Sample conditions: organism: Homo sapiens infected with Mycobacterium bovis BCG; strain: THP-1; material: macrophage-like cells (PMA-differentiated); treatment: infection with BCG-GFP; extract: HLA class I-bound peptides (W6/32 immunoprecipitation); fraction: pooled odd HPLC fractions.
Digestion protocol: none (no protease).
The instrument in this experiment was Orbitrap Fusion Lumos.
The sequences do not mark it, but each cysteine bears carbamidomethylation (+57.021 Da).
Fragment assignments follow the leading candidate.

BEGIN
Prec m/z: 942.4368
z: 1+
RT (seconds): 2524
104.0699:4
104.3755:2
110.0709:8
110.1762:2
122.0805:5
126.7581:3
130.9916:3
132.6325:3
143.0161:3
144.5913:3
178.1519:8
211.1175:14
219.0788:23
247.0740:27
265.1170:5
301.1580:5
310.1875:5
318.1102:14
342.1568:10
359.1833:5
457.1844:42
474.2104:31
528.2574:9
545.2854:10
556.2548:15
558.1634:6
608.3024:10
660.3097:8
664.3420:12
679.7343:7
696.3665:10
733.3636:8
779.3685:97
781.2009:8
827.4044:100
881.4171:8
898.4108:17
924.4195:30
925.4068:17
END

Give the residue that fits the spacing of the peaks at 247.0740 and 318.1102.
The gap equals 71.0362 and corresponds to alanine (A), which has a residue mass of 71.0371.

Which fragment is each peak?
y6 696.37; y7 +M 827.40; b2 +DM 247.07; b3 +A 318.11; b4 +R 474.21; b6 +VS 660.31; y2-H2O 265.12; y5-NH3 608.30; b4-NH3 457.18; b5-NH3 556.25; a2 219.08; p-H2O 924.42; p-NH3 925.41; int. MAR 359.18

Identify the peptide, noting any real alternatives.
- DMARVSTY, probability 99%

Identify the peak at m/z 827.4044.
The peak at m/z 827.4044 belongs to y7, i.e. the last 7 residues (MARVSTY), charge 1+.